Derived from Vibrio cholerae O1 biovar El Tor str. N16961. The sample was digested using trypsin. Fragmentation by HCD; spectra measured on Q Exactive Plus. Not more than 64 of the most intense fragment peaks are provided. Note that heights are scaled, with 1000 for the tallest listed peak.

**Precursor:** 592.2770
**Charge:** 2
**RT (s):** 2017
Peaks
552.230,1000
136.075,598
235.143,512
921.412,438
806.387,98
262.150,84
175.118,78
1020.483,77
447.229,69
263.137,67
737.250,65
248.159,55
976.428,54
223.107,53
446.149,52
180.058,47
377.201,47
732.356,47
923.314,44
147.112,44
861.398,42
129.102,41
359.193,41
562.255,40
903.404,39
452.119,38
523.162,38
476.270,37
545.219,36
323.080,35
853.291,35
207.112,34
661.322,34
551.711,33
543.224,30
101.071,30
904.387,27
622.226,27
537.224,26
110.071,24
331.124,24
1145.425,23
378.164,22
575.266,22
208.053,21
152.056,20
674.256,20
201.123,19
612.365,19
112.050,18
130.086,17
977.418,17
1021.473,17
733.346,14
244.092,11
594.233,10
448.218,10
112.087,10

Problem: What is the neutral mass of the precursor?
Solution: The expression (m/z − 1.00728) × 2 evaluates to 1182.539 Da.

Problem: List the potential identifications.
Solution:
1) YVDSQDVETK | confident

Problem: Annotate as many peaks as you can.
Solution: 136.075 -> Imm-Y | 235.143 -> a2 | 921.412 -> y8 | 806.387 -> y7 | 1020.483 -> y9 | 263.137 -> b2 | 248.159 -> y2 | 446.149 -> int(DSQD) | 377.201 -> y3 | 147.112 -> y1 | 129.102 -> y1-18 | 359.193 -> y3-18 | 903.404 -> y8-18 | 476.270 -> y4 | 101.071 -> Imm-Q | 904.387 -> y8-17 | 331.124 -> int(DSQ) | 378.164 -> b3 | 130.086 -> y1-17 | 244.092 -> int(QD)

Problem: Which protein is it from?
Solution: CTP synthase (pyrG, Q9KPC4), residues 327 to 336.